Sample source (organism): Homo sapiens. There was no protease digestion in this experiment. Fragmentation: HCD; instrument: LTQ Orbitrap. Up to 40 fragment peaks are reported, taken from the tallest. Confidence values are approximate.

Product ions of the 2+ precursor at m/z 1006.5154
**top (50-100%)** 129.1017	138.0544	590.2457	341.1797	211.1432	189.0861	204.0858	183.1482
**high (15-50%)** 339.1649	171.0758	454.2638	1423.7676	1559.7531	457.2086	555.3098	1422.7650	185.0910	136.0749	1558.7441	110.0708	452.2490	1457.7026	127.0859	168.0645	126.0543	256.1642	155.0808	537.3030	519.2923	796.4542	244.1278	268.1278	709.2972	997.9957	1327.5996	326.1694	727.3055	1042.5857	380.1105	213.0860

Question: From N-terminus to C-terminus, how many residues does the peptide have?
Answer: A total of 17 residues.

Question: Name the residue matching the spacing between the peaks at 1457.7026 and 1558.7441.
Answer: Here the gap is 101.0415, a match for threonine (T) with its residue mass of 101.0477.

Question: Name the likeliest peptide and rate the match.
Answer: LPDKTLQFVKDHPLMDD - 99%

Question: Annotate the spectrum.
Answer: 380.11 (y3), 590.25 (y5), 727.31 (y6), 1457.70 (y12), 1558.74 (y13), 211.14 (b2), 326.17 (b3), 454.26 (b4), 555.31 (b5), 796.45 (b7), 1042.59 (b9), 1422.77 (b12), 709.30 (y6-18), 1327.60 (y11-17), 537.30 (b5-18), 183.15 (a2), 998.00 (precursor-17^2), 185.09 (PD-28 internal), 213.09 (PD internal), 244.13 (DK internal), 341.18 (PDK internal), 457.21 (PLMD internal), 110.07 (imm(H)), 1423.77 (b12 isotope), 1559.75 (y13 isotope)